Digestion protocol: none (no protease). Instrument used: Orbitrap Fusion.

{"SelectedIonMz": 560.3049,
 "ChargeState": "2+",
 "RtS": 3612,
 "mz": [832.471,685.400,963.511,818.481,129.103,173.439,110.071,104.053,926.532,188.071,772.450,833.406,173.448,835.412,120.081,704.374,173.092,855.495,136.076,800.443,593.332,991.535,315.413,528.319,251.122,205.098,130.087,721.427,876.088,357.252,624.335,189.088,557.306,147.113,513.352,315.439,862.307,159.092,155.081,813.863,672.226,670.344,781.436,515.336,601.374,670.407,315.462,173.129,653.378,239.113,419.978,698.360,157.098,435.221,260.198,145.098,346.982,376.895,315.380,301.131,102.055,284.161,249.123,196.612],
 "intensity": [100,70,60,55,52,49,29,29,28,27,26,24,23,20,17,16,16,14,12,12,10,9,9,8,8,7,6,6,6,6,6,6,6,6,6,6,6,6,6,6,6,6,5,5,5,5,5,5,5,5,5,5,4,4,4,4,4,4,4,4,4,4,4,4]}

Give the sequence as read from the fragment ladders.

A neutral mass of 1118.595 Da follows from the precursor at m/z 560.3049 with charge 2+.

The y-ion series, read from the C-terminus, with a start of 19.018 (water plus a proton):
y1 147.113: +128.095 = K
y2 260.198: +113.085 = L/I
y3 357.252: +97.054 = P
y4 513.352: +156.100 = R
y6 685.400: +172.048 = possibly D + G (order not shown)
y7 832.471: +147.071 = F
y8 963.511: +131.040 = M
Step from the last y ion to MH+: 156.09 = possibly R, or G + V (order not shown)

These singly charged ions give only part of the sequence: {156.09}MF{172.048}RPLK. I and L are not distinguished.

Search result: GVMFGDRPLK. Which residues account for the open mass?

156.09 Da is GV, whose residues add up to 156.090.
172.048 Da is GD, whose residues add up to 172.048.
The whole peptide comes to 1118.591 Da, against 1118.595 measured.

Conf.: very strong, 99%
Fragment matches: 104.05 immonium M; 120.08 immonium F; 129.10 a2; 130.09 y1-NH3; 147.11 y1; 157.10 b2; 260.20 y2; 357.25 y3; 513.35 y4; 685.40 y6; 832.47 y7; 963.51 y8